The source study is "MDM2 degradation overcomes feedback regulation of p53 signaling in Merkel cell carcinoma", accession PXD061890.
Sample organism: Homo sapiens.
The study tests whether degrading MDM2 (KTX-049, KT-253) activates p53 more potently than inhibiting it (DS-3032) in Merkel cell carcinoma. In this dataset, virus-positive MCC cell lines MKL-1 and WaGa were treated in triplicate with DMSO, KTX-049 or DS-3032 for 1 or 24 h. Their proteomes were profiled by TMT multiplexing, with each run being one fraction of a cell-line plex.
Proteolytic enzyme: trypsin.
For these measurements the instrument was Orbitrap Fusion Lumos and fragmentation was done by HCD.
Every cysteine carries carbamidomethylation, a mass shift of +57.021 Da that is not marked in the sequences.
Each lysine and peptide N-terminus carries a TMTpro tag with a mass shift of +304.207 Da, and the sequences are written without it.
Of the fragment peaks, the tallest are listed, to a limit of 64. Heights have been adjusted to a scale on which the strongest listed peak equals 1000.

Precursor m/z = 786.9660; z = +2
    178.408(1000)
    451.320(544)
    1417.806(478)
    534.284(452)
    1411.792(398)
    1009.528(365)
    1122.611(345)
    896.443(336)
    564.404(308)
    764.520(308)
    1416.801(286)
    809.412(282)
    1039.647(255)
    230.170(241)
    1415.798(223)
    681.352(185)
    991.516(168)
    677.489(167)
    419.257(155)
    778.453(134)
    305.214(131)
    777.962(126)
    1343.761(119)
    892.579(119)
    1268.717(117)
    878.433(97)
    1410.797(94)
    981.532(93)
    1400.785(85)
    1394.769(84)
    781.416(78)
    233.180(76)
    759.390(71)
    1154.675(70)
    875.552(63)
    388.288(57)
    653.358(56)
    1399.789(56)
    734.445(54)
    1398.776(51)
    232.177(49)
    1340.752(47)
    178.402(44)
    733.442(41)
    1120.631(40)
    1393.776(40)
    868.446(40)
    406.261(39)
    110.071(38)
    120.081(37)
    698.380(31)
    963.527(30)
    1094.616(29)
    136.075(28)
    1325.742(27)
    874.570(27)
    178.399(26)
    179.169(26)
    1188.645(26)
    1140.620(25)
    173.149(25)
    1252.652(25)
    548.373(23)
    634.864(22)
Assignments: 451.32 -> y1; 564.40 -> y2; 677.49 -> y3; 764.52 -> y4; 892.58 -> y5; 1039.65 -> y6; 1154.68 -> y7; 419.26 -> b1; 534.28 -> b2; 681.35 -> b3; 809.41 -> b4; 896.44 -> b5; 1009.53 -> b6; 1122.61 -> b7; 874.57 -> y5-H2O; 875.55 -> y5-NH3; 878.43 -> b5-H2O; 991.52 -> b6-H2O; 653.36 -> a3; 781.42 -> a4; 868.45 -> a5; 981.53 -> a6; 1094.62 -> a7; 777.96 -> precursor-H2O 2+; 778.45 -> precursor-NH3 2+; 120.08 -> imm. F; 305.21 -> intact tag
Sequences that fit:
* NDFQSLLK (almost certain)
Modified residues: only the fixed ones
Formula: C59[13C]14H119N13[15N]4O20
Precursor mass error: +0.4 ppm
Intensity explained: 55%
Measured neutral mass: 1571.917 Da